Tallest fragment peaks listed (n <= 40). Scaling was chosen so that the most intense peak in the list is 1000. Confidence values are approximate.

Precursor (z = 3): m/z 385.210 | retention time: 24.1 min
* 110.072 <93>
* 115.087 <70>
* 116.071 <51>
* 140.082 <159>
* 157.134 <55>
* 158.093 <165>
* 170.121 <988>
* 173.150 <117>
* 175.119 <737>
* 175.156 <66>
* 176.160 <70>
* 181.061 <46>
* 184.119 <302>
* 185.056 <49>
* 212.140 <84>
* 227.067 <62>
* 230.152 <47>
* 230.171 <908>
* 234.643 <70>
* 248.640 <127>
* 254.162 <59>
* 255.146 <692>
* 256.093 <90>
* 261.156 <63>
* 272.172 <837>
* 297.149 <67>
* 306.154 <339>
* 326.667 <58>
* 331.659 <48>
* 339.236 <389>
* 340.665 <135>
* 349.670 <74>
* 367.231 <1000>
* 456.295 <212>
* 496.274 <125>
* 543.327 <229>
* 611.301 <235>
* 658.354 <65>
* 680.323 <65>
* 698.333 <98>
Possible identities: {"(+229.16)-HEDSAIPR": "99%"}
Residues the ladder does not order: A5-I6
Peaks accounted for:
* 110.072 <93> <imm(H)>
* 115.087 <70> <?>
* 116.071 <51> <?>
* 140.082 <159> <?>
* 157.134 <55> <?>
* 158.093 <165> <y1-NH3>
* 170.121 <988> <?>
* 173.150 <117> <?>
* 175.119 <737> <y1>
* 175.156 <66> <?>
* 176.160 <70> <?>
* 181.061 <46> <?>
* 184.119 <302> <b1++>
* 185.056 <49> <?>
* 212.140 <84> <?>
* 227.067 <62> <?>
* 230.152 <47> <?>
* 230.171 <908> <whole tag>
* 234.643 <70> <?>
* 248.640 <127> <b2++>
* 254.162 <59> <y2-H2O>
* 255.146 <692> <y2-NH3>
* 256.093 <90> <?>
* 261.156 <63> <?>
* 272.172 <837> <y2>
* 297.149 <67> <b3-H2O++>
* 306.154 <339> <b3++>
* 326.667 <58> <?>
* 331.659 <48> <?>
* 339.236 <389> <a1>
* 340.665 <135> <b4-H2O++>
* 349.670 <74> <b4++>
* 367.231 <1000> <b1>
* 456.295 <212> <y4>
* 496.274 <125> <b2>
* 543.327 <229> <y5>
* 611.301 <235> <b3>
* 658.354 <65> <y6>
* 680.323 <65> <b4-H2O>
* 698.333 <98> <b4>

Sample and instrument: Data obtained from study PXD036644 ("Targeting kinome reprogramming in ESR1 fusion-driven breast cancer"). The study covers Homo sapiens and Mus musculus. Protease: trypsin. Instrument used: LTQ Orbitrap. Fragmentation used: HCD.